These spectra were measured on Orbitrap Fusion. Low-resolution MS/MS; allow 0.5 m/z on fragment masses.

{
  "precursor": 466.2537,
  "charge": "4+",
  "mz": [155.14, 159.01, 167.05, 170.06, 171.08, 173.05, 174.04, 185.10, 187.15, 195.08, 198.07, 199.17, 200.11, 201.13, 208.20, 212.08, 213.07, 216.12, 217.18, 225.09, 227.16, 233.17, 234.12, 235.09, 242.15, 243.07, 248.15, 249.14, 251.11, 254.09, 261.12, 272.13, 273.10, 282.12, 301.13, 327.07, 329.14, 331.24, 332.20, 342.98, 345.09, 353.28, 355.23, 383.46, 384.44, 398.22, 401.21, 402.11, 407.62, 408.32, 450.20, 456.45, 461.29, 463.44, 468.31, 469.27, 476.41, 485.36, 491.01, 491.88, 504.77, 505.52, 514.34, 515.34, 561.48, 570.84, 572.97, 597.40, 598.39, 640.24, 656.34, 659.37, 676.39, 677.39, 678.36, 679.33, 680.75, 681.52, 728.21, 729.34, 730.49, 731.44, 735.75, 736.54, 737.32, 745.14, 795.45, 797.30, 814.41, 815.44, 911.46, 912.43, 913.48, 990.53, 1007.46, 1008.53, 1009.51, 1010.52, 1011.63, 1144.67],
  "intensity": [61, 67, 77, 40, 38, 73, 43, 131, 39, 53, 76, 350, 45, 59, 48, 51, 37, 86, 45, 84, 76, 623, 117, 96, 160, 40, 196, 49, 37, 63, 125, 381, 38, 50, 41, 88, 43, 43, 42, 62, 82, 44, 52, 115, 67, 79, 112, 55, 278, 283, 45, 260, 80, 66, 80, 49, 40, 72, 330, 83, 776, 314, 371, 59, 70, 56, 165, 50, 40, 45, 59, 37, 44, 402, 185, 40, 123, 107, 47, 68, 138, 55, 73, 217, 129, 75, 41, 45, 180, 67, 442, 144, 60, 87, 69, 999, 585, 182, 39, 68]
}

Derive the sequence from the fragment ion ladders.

With a charge of 4+, the precursor at m/z 466.2537 amounts to 1860.986 Da as a neutral molecule.

y series, read from the C-terminus, starting from water plus a proton (19.018):
y(n) 185.10: +166.08 = an unassigned stretch
y(n) 272.13: +87.03 = S
y(n) 401.21: +129.08 = E
y(n) 514.34: +113.13 = L/I
y(n) 677.39: +163.05 = Y
y(n) 814.41: +137.02 = H
y(n) 911.46: +97.05 = P
y(n) 1008.53: +97.07 = P
y(n) 1144.67: +136.14 = an unassigned stretch
From: last y ion; to: whole peptide (MH+); difference: 717.32 = an unassigned stretch

Reading, N- to C-terminus: <gap 717.32><gap 136.14>PPHYLES<gap 166.08> (unresolved stretches are given as masses). Any L could be I.

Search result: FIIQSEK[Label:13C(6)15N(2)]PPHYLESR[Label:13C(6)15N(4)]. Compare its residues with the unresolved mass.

The gap of 717.32 is FIIQSE, calculated 717.370.
The gap of 136.14 is K[Label:13C(6)15N(2)], calculated 136.109.
The gap of 166.08 is R[Label:13C(6)15N(4)], calculated 166.109.
Total: 1860.985 Da calculated, 1860.986 Da from the precursor.

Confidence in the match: 0.99
Fragment assignments: y8 = 1008.53, y8^2 = 504.77, a2 = 233.17, y8+i = 1009.51, y7 = 911.46, y5 = 677.39, y2 = 272.13, y4 = 514.34, y6^2 = 407.62, y7^2 = 456.45, y5+i = 678.36, y6 = 814.41, y9^2 = 572.97, y7+i = 912.43, y1 = 185.10, b2 = 261.12, y11^2 = 680.75, y3 = 401.21, y8-H2O = 990.53, y9 = 1144.67, y6+i = 815.44, y4+i = 515.34, b8^2 = 476.41, y5-H2O = 659.37